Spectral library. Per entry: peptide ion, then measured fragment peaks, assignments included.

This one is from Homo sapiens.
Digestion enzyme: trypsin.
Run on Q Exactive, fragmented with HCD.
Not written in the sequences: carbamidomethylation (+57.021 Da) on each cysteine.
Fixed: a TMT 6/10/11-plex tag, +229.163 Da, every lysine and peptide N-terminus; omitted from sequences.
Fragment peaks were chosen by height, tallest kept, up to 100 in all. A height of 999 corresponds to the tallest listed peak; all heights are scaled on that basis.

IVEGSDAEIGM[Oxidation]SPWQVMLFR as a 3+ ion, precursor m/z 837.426
120.081		87 = Imm-F
124.039		58
125.071		52
136.076		44
157.097		40 = internal SP-CO
158.092		44 = y1-NH3
159.076		18 = internal EG-CO
159.092		121 = Imm-W
171.113		19 = internal IG
175.119		254 = y1
185.092		32 = internal SP
187.071		18 = internal EG
188.037		36
197.129		31
200.103		63
201.087		80 = internal AE
205.064		99 = internal GM[Oxidation]
207.080		20 = internal M[Oxidation]S-CO
224.103		81
228.098		64
228.134		33 = internal QV
230.170		302 = cleaved tag
235.075		32 = internal M[Oxidation]S
242.077		37
248.181		92
256.144		152 = internal PW-CO
274.085		32 = internal GM[Oxidation]S-H2O
284.139		190 = internal PW
292.096		43 = internal GM[Oxidation]S
293.185		19
298.119		17
301.165		31
305.161		73 = y2-NH3
314.697		19
315.146		64 = internal WQ
315.259		128 = a1
322.187		165 = y2
343.254		323 = b1
353.160		33
358.213		20
359.175		36 = internal QVM
371.119		36
376.276		147
379.725		19
380.726		31
406.721		40
412.198		237 = internal PWQ
414.213		18 = internal WQV
435.272		155 = y3
442.323		359 = b2
451.246		40
499.230		39 = internal SPWQ
511.266		77 = internal PWQV
538.789		36 = y8^2
566.312		282 = y4
571.365		329 = b3
574.322		42
586.412		110
628.387		136 = b4
642.306		34 = internal PWQVM
665.380		244 = y5
687.406		85
690.403		63
697.407		42 = b5-H2O
715.419		104 = b5
758.449		48
776.412		74 = y6-NH3
777.471		54
793.439		297 = y6
803.489		18
804.490		19
812.434		49 = b6-H2O
829.443		57
830.446		923 = b6
886.503		33
887.507		61
900.482		20
901.483		474 = b7
932.529		17
933.532		35
979.518		198 = y7
1002.530		208 = a8
1012.516		36 = b8-H2O
1029.525		56
1030.410		18
1030.525		999 = b8
1076.571		593 = y8
1097.606		18
1143.610		163 = b9
1163.604		266 = y9
1200.631		112 = b10
1246.643		105 = y10-CH4SO
1283.666		33 = b11-CH4SO
1285.652		52
1303.663		363 = y11-CH4SO
1310.643		19 = y10
1347.665		18 = b11
1352.677		18
1367.662		56 = y11
1416.760		67
Match confidence: 0.99

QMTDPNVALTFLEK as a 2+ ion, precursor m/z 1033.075
120.081		50 = Imm-F
136.076		17
138.055		130
144.066		13
155.081		12
159.133		11
168.066		56
173.150		27
175.119		28
175.156		26
176.160		61
181.097		12
186.076		21
186.153		18
188.160		60
204.087		65
212.103		114 = internal PN
230.113		11
230.170		679 = cleaved tag
246.769		12
247.197		28
248.181		115
249.124		11 = internal TF
266.149		10
268.166		15
274.092		16
283.176		19
284.214		10
287.190		18
311.172		53 = internal PNV
330.179		12
330.234		150 = a1
345.702		13
358.229		455 = b1
366.139		12
375.272		23
376.276		449 = y1
382.209		43 = internal PNVA
389.622		12
398.250		13
461.275		58 = a2
467.300		12
489.270		217 = b2
495.294		24 = internal PNVAL
505.319		163 = y2
508.258		19
520.879		14
528.316		18
543.776		22
546.288		12
562.322		22 = a3
590.317		101 = b3
608.326		13
618.402		150 = y3
633.359		26
661.319		23
687.333		25 = b4-H2O
688.320		23 = b4-NH3
704.340		57
705.345		999 = b4
718.336		15
731.199		18
743.404		16
765.473		154 = y4
866.520		182 = y5
888.443		18 = a6
916.443		130 = b6
972.580		17
979.604		114 = y6
987.513		54 = a7
1014.525		16
1015.512		85 = b7
1050.638		101 = y7
1086.549		114 = b8
1095.109		17
1199.630		53 = b9
1200.649		16
1246.754		17
1360.801		316 = y10
1475.839		19 = y11
1606.958		18
1841.815		17
1908.014		23
1909.031		58
1982.775		19
Match confidence: 0.99